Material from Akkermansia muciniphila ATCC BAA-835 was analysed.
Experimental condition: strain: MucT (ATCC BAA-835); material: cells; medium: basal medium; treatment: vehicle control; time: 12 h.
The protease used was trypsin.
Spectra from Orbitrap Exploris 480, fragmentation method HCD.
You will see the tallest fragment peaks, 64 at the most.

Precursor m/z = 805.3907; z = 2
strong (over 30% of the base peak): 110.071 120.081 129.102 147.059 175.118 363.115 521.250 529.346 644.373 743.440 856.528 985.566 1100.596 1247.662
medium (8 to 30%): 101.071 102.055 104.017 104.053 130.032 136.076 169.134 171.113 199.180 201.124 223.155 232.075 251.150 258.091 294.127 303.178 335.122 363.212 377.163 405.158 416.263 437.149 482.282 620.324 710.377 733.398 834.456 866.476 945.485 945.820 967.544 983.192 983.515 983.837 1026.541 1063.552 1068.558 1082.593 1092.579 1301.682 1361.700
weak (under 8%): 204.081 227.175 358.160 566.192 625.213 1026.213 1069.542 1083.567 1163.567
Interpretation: MGC[Propionamide]FDELVDLLQR, 70%
Explained peaks: 175.12 -> y(1); 303.18 -> y(2); 416.26 -> y(3); 529.35 -> y(4); 644.37 -> y(5); 743.44 -> y(6); 856.53 -> y(7); 985.57 -> y(8); 1100.60 -> y(9); 1247.66 -> y(10); 363.12 -> b(3); 625.21 -> b(5); 1082.59 -> y(9)-H2O; 1083.57 -> y(9)-NH3; 335.12 -> a(3); 199.18 -> int(LL-CO); 204.08 -> int(GC[Propionamide]-CO); 227.18 -> int(LL); 232.08 -> int(GC[Propionamide]); 358.16 -> int(DEL); 437.15 -> int(C[Propionamide]FD); 566.19 -> int(C[Propionamide]FDE); 101.07 -> imm. Q; 102.06 -> imm. E; 104.05 -> imm. M; 120.08 -> imm. F